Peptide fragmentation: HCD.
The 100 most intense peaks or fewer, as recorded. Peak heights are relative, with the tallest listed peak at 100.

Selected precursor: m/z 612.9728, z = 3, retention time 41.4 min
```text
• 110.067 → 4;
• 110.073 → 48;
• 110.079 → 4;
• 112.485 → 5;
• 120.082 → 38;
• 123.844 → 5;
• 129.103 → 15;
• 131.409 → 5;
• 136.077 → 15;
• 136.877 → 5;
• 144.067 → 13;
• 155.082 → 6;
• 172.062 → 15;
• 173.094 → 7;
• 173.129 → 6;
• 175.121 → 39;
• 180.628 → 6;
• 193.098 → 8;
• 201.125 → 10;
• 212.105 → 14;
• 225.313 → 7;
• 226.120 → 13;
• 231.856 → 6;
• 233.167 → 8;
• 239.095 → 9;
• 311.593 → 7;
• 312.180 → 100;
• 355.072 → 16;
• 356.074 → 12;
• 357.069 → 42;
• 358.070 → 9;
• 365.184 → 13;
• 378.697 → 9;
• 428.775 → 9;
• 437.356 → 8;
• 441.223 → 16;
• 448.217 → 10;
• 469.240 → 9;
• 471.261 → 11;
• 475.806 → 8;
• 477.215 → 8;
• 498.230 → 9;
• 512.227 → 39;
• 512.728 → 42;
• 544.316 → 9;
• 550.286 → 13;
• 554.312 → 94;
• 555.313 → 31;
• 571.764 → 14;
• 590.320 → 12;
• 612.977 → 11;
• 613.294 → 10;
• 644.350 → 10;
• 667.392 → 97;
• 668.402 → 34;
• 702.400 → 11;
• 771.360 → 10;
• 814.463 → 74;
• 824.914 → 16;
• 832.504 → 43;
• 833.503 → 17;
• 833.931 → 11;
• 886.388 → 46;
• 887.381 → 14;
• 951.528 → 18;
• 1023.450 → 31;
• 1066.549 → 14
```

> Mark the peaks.
m/z 175.121: y1+ +R
m/z 312.180: y2+ +H
m/z 441.223: y3+ +E
m/z 554.312: y4+ +L
m/z 667.392: y5+ +I
m/z 814.463: y6+ +F
m/z 951.528: y7+ +H
m/z 1066.549: y8+ +D
m/z 590.320: y9++ +I
m/z 172.062: b1+ +[Acetyl]-E
m/z 771.360: b6+
m/z 886.388: b7+ +D
m/z 1023.450: b8+ +H
m/z 512.227: b8++
m/z 824.914: y13-NH3++
m/z 144.067: a1+
m/z 471.261: internal-DNKI
m/z 110.073: Imm-H
m/z 120.082: Imm-F
m/z 512.728: b8++ isotope
m/z 555.313: y4+ isotope

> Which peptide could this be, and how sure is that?
[Acetyl]-EEDNKIDHFILEHR (prob. 99%)

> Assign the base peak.
m/z 312.180 is y2+: the last 2 residues (HR), charge 1+.

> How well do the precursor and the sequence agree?
Error in ppm: +8.9 (calculated m/z 612.9674).